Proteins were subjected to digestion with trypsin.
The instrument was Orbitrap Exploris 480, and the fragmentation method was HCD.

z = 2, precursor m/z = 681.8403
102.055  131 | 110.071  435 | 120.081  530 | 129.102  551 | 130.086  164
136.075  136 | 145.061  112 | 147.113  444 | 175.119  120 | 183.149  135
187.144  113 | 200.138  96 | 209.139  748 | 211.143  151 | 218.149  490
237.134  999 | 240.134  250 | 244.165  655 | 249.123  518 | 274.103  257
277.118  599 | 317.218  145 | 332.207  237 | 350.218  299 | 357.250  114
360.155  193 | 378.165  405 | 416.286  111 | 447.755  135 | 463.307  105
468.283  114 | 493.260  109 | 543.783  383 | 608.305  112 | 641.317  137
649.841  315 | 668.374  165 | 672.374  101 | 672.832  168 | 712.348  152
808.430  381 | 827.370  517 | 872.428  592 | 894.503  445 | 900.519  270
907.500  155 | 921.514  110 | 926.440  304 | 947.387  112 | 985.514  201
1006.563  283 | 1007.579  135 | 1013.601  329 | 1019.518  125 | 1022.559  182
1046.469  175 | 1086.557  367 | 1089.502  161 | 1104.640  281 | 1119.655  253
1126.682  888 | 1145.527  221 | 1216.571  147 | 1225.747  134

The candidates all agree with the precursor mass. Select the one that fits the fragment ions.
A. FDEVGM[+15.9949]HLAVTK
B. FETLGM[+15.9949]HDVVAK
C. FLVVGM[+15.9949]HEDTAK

FETLGM[+15.9949]HDVVAK, labeled B.

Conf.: 99%
Explained peaks:
mz,ion
102.055,Imm-E
110.071,Imm-H
120.081,Imm-F
129.102,y1-H2O
130.086,y1-NH3
147.113,y1
200.138,y2-H2O
218.149,y2
249.123,a2
277.118,b2
317.218,y3
360.155,b3-H2O
378.165,b3
416.286,y4
493.260,y9²⁺
543.783,y10²⁺
608.305,y11²⁺
649.841,precursor-CH4SO²⁺
668.374,y6
672.832,precursor-H2O²⁺
808.430,y8-CH4SO
872.428,y8
921.514,y9-CH4SO
947.387,b8
985.514,y9
1022.559,y10-CH4SO
1046.469,b9
1086.557,y10
1145.527,b10
1216.571,b11